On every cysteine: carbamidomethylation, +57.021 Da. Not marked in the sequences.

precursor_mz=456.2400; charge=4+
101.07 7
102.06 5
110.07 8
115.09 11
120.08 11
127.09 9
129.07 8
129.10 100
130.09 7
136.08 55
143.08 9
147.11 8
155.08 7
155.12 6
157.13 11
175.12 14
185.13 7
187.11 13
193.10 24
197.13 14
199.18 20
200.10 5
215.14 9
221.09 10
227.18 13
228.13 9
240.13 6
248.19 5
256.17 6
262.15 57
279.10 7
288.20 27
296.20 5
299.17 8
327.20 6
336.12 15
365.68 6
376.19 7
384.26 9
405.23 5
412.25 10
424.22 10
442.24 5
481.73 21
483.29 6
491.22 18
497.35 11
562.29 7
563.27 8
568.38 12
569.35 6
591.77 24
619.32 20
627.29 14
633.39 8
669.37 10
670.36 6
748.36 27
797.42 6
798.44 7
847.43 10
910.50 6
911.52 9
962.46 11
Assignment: KKALAAGGYDVEKNN[+0.9840]SR (0.65); or KKALAAGGYDVEKN[+0.9840]NSR (0.35)
Same sequence; the site is what is uncertain.
Neutral mass: 1820.931 Da
Fragment matches, taking the likeliest candidate: 129.10 is b_2++, 262.15 is y_2, 136.08 is immonium Y, 748.36 is y_6, 193.10 is GY-CO internal, 591.77 is y_10++, 481.73 is y_8++, 619.32 is y_5, 491.22 is y_4, 336.12 is GYD internal, 175.12 is y_1, 115.09 is AA-CO internal, 962.46 is y_8, 157.13 is AL-CO internal, 221.09 is GY internal, 847.43 is y_7, 424.22 is y_7++, 384.26 is KALA internal, 143.08 is AA internal, 129.07 is AG internal, 563.27 is y_9++, 101.07 is AG-CO internal, 279.10 is YD internal, 185.13 is AL internal, 327.20 is ALAA internal, 365.68 is y_6-H2O++, 256.17 is ALA internal, 102.06 is immonium E, 200.10 is AAG internal

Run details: The biological source of the sample is Homo sapiens. Fragmented by HCD.